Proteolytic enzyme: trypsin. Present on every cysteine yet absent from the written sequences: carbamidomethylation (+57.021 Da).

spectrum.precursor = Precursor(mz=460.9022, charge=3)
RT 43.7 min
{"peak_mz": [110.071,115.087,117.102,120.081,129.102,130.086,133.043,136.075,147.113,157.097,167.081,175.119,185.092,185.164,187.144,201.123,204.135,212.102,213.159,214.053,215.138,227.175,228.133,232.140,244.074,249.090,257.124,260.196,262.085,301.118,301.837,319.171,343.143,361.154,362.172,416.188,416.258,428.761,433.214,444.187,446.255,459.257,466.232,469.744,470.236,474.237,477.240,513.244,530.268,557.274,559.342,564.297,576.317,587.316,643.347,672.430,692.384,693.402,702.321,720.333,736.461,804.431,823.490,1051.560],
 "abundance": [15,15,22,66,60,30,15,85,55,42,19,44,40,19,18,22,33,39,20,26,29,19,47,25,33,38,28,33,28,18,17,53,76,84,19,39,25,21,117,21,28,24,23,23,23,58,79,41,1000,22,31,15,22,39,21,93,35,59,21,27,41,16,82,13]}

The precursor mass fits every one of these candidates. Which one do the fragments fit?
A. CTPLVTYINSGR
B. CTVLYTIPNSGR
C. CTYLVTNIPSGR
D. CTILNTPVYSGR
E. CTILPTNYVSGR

Answer B: CTVLYTIPNSGR.

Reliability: high
Identified fragments: 133.04: a1, 136.08: imm Y, 175.12: y1, 185.16: int(VL-CO), 187.14: int(TI-CO), 201.12: int(TV), 212.10: int(PN), 213.16: int(VL), 215.14: int(TI), 232.14: y2, 244.07: b2-H2O, 257.12: y5-NH3^2+, 262.09: b2, 319.17: y3, 343.14: b3-H2O, 361.15: b3, 416.19: y4-NH3, 433.21: y4, 474.24: b4, 513.24: y5-NH3, 530.27: y5, 643.35: y6, 720.33: b6-H2O